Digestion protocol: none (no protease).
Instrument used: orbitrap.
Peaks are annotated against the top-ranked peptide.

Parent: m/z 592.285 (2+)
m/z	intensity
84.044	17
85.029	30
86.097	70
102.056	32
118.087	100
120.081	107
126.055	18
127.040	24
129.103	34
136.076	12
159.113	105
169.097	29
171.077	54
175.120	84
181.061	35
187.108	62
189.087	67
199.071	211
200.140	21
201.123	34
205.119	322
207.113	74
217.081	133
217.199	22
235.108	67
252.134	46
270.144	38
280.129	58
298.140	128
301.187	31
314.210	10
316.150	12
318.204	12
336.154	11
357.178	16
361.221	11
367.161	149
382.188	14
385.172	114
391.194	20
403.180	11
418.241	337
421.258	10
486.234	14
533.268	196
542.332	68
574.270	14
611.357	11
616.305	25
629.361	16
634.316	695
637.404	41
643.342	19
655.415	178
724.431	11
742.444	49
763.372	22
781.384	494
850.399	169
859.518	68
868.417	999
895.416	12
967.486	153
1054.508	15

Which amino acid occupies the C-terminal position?
Arginine, written R.

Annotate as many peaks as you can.
175.120 is y1 | 361.221 is y3 | 418.241 is y4 | 533.268 is y5 | 634.316 is y6 | 781.384 is y7 | 391.194 is y7++ | 868.417 is y8 | 967.486 is y9 | 1054.508 is y10 | 217.081 is b2 | 316.150 is b3 | 403.180 is b4 | 616.305 is y6-H2O | 763.372 is y7-H2O | 382.188 is y7-H2O++ | 850.399 is y8-H2O | 199.071 is b2-H2O | 298.140 is b3-H2O | 385.172 is b4-H2O | 102.056 is a1 | 189.087 is a2 | 159.113 is internal SV-CO | 169.097 is internal SV-H2O | 187.108 is internal SV | 207.113 is internal SF-CO | 235.108 is internal SF | 336.154 is internal SFT | 84.044 is immonium E-H2O | 120.081 is immonium F

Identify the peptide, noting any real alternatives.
{"ESVSFTDGSVR": "99%"}

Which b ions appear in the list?
b2, b3 and b4.

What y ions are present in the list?
y1, y3, y4, y5, y6, y7, y8, y9 and y10.